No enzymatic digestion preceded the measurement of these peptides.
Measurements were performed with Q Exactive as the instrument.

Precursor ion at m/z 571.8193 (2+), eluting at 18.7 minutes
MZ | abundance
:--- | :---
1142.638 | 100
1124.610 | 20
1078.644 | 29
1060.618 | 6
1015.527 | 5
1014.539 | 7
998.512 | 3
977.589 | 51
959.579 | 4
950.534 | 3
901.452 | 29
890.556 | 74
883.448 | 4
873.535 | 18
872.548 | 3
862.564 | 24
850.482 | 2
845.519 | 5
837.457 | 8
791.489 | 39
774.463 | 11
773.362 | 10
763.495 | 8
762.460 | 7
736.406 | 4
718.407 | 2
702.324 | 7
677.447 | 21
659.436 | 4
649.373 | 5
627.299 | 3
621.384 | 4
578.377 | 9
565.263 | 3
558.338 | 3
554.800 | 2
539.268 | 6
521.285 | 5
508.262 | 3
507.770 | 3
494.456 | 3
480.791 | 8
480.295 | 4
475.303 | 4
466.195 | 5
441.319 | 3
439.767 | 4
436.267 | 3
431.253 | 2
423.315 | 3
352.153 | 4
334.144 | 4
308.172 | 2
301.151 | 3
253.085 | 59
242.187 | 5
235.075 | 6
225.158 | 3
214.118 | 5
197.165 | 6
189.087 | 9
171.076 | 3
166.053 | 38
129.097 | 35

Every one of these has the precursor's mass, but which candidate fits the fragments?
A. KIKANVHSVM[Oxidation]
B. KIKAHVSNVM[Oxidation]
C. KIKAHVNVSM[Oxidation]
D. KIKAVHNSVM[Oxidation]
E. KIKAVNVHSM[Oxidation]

Choice C, KIKAHVNVSM[Oxidation].

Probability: 99%
What each peak is: precursor 1142.638 | b8 890.556 | y2 253.085 | b9 977.589 | b7 791.489 | y1 166.053 | y8 901.452 | a8 862.564 | b6 677.447 | b8-NH3 873.535 | b7-NH3 774.463 | y7 773.362 | b5 578.377 | y2-CH4SO 189.087 | a7 763.495 | y8-CH4SO 837.457 | y9 1014.539 | y6 702.324 | y2-H2O 235.075 | b2 242.187 | y4 466.195 | internal VN 214.118 | b9-H2O 959.579 | y3 352.153 | y8-H2O 883.448 | b9-H2O++ 480.295 | b6-H2O 659.436 | y3-H2O 334.144 | internal KAHV 436.267 | y5 565.263 | internal NVS 301.151 | b2-NH3 225.158 | b4 441.319 | b8-H2O 872.548 | y9++ 507.770 | internal AHV 308.172